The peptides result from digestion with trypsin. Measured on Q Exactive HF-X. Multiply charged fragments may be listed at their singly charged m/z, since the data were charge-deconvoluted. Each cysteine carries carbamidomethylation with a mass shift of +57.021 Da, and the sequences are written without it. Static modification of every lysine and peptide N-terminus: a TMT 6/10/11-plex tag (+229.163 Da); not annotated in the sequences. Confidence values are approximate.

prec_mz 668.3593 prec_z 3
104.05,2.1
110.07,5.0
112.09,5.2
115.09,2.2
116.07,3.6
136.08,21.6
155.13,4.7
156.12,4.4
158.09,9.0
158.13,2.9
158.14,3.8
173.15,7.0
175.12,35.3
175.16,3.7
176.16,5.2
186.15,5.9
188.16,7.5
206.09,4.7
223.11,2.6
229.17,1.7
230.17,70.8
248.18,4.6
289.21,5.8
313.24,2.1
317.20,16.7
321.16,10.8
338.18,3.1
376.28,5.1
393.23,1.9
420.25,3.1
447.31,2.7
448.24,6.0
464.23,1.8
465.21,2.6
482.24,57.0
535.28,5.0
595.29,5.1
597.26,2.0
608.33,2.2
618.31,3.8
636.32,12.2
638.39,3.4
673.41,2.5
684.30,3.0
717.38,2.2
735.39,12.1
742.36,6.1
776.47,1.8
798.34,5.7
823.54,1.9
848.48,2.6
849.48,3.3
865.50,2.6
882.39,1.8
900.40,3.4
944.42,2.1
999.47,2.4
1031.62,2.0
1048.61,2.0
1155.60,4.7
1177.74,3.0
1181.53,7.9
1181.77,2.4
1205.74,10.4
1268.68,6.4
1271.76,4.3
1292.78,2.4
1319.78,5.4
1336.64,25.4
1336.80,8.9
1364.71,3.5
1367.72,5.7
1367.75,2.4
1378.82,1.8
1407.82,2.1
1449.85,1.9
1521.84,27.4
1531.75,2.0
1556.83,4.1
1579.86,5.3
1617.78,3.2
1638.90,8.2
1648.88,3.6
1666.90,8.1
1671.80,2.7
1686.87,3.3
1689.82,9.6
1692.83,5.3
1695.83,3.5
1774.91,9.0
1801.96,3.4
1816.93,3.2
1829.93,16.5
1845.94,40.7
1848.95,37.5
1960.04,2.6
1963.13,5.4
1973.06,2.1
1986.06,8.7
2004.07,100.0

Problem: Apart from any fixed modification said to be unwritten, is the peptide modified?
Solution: Negative.

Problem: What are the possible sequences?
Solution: SMSTVLKNSDGSYR (very strong, 99%)

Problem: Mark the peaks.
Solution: 104.05 imm. M, 112.09 imm. R-NH3, 136.08 imm. Y, 158.09 y1-NH3, 175.12 y1, 230.17 cleaved tag, 289.21 a1, 317.20 b1, 321.16 y2-NH3, 338.18 y2, 420.25 a2, 448.24 b2, 464.23 y4-H2O, 465.21 y4-NH3, 482.24 y4, 535.28 b3, 597.26 y5, 608.33 a4, 618.31 b4-H2O, 636.32 b4, 684.30 y6, 717.38 b5-H2O, 735.39 b5, 798.34 y7, 848.48 b6, 1155.60 y8, 1177.74 a7, 1205.74 b7, 1268.68 y9, 1319.78 b8, 1367.75 y10, 1521.84 b10, 1686.87 y13

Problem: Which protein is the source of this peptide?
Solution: Plasma membrane calcium-transporting ATPase 1 (ATP2B1, P20020), residues 584 to 597.

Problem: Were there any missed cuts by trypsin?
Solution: 1, located after K7.

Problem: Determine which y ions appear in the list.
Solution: y1, y2, y4, y5, y6, y7, y8, y9, y10 and y13.

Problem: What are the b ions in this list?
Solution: b1, b2, b3, b4, b5, b6, b7, b8 and b10.